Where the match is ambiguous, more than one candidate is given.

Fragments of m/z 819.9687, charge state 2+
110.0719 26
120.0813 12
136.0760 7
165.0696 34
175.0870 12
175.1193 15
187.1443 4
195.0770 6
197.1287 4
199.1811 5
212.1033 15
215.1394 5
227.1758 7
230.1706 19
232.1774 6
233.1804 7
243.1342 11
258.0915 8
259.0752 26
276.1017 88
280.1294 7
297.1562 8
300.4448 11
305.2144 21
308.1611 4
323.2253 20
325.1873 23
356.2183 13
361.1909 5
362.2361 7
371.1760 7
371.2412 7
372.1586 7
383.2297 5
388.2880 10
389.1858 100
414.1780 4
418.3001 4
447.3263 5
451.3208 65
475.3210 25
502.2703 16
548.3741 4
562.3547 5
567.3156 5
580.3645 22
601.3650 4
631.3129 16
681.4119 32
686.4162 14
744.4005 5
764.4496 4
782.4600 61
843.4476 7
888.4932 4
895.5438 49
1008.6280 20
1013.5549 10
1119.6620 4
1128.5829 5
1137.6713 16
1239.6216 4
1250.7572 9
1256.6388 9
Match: M[Oxidation]QLLEIITTEK[TMTpro] (confident, 99%)
Modifications: oxidation on M1 and a TMTpro tag on K11
Chemical formula: C66[13C]7H128N14[15N]2O23S
Precursor mass error: -0.4 ppm
Share of listed intensity explained: 68%
Bonds covered: 9 of 10
From protein: Trifunctional enzyme subunit alpha, mitochondrial (HADHA, P40939)
Protein positions: 506-516
Species: Homo sapiens
What each peak is: internal-IT-CO 187.1443, internal-IT-H2O 197.1287, internal-LL-CO 199.1811, b2-CH4SO 212.1033, internal-IT 215.1394, internal-LL 227.1758, internal-LE 243.1342, b2-H2O 258.0915, b2-NH3 259.0752, b2 276.1017, whole tag 305.2144, b3-CH4SO 325.1873, internal-LLE 356.2183, a3 361.1909, b3-H2O 371.1760, b3-NH3 372.1586, b3 389.1858, y1 451.3208, b4 502.2703, y2-H2O 562.3547, b5-CH4SO 567.3156, y2 580.3645, b5 631.3129, y3 681.4119, b6 744.4005, y4-H2O 764.4496, y4 782.4600, y5 895.5438, y6 1008.6280, y7-H2O 1119.6620, y7 1137.6713, y8 1250.7572

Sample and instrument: The sample material stems from Homo sapiens. Enzyme used for proteolysis: trypsin. Tandem mass spectra were obtained on Q Exactive HF-X. Where isotope peaks gave a fragment's charge, it was converted to its singly charged m/z.